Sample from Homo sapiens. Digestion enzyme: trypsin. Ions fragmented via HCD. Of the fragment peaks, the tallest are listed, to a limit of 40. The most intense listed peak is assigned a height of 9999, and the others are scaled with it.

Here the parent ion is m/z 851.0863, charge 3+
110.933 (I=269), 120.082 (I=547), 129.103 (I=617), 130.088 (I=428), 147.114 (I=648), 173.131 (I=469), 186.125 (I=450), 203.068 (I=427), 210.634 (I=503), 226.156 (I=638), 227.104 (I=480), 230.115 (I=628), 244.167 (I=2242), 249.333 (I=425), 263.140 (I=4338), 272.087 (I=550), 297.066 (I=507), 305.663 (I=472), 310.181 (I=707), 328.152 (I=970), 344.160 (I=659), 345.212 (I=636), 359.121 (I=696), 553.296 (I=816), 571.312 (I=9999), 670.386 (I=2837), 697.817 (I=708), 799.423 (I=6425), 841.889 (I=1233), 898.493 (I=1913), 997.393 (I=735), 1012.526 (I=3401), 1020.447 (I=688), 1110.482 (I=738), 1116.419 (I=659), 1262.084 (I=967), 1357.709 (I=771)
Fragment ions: 147.114: y1 | 244.167: y2 | 345.212: y3 | 571.312: y5 | 670.386: y6 | 799.423: y7 | 898.493: y8 | 1012.526: y9 | 203.068: b2 | 997.393: b9 | 1110.482: b10 | 129.103: y1-H2O | 130.088: y1-NH3 | 226.156: y2-H2O | 553.296: y5-H2O | 272.087: b3-H2O | 359.121: b4-H2O | 227.104: int. PE | 230.115: int. QT | 328.152: int. PET | 344.160: int. TQN
Top hit: DSSSMM(+15.99)QTLLTVTQNVEVPETPK
Reliability: 60%
Alternative assignments: DSSSM(+15.99)MQTLLTVTQNVEVPETPK, probability 35%
Taxon: Homo sapiens
Precursor neutral mass: 2550.237 Da